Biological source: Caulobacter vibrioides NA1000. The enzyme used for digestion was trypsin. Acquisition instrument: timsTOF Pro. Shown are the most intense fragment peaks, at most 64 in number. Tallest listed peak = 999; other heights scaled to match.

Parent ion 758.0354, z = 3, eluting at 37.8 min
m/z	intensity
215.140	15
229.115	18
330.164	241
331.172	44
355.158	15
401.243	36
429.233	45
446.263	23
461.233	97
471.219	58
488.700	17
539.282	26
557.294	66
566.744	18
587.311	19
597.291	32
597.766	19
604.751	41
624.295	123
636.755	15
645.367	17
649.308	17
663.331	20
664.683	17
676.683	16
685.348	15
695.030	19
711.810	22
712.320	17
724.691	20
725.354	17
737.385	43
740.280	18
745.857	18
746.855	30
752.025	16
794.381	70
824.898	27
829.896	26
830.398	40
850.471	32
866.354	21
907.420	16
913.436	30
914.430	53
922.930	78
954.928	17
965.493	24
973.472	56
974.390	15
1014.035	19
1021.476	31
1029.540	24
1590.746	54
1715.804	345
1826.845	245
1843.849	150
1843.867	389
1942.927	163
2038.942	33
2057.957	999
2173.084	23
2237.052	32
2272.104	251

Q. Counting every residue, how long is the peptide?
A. 21 residues in total.

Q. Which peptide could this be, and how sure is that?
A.
1. TLDVQGAPHDC[Carbamidomethyl]LDLLYGGEAK: 99%

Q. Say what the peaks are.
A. 215.14 (b(2)), 330.16 (b(3)), 429.23 (b(4)), 461.23 (y(5)), 539.28 (b(5)-18), 557.29 (b(5)), 597.29 (b(6)-17), 597.77 (b(11)^2), 624.30 (y(6)), 685.35 (b(7)), 711.81 (b(13)^2), 737.39 (y(7)), 745.86 (y(13)^2), 752.03 (precursor-18^3), 794.38 (y(14)^2), 824.90 (b(15)^2), 829.90 (y(15)^2), 830.40 (y(15)^2 M+1), 850.47 (y(8)), 913.44 (y(17)-18^2), 954.93 (b(18)-17^2), 965.49 (y(9)), 1715.80 (y(16)), 1826.85 (y(17)-17), 1843.87 (y(17)), 1942.93 (y(18)), 2057.96 (y(19)), 2272.10 (precursor)